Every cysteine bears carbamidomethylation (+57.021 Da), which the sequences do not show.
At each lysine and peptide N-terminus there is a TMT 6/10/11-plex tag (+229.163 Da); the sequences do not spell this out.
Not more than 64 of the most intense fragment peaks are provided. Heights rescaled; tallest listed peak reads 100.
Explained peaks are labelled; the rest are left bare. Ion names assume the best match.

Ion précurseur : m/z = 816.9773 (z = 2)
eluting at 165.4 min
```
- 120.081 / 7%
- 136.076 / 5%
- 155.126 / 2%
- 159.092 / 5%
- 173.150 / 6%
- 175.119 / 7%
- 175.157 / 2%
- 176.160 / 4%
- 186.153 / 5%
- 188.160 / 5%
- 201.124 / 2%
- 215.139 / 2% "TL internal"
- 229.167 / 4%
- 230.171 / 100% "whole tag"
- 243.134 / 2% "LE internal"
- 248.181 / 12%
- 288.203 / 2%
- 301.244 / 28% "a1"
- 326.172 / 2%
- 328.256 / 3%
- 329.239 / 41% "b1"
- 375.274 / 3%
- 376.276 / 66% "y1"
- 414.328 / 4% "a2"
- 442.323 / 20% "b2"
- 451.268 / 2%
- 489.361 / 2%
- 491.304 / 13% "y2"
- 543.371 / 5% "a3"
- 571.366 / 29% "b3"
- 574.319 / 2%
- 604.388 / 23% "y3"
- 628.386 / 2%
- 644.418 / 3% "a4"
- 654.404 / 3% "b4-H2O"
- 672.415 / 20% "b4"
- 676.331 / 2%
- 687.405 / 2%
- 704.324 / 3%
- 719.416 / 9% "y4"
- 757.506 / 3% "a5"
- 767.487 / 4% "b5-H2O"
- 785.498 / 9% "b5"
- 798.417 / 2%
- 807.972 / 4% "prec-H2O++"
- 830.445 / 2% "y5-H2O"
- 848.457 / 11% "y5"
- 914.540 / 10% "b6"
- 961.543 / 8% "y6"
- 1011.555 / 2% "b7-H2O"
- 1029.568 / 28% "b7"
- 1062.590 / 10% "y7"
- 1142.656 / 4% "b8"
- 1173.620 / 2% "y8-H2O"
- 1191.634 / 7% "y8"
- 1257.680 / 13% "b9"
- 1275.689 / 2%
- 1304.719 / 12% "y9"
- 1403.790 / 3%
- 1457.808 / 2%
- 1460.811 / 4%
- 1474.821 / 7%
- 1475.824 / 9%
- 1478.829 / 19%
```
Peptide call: VLETLEDIDK (prob. 0.99)
PTMs: only the fixed ones
Molecular formula: C67[13C]8H127N13[15N]2O24
Theoretical neutral mass: 1631.9387 Da
Share of listed intensity explained: 78%
Backbone bonds with an ion: 9 of 9
Organism: Homo sapiens
Precursor neutral mass: 1631.940 Da
Residues whose order the peaks leave open: none

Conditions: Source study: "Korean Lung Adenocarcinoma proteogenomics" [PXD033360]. Source species: Homo sapiens. The sample: material: lung tissue; clinical group: never-smoker lung adenocarcinoma without EGFR or ALK alteration; extract: tryptic peptides, high-pH reversed-phase fraction, global proteome; fraction: 9. Proteins were subjected to digestion with trypsin. These are HCD spectra acquired on Q Exactive.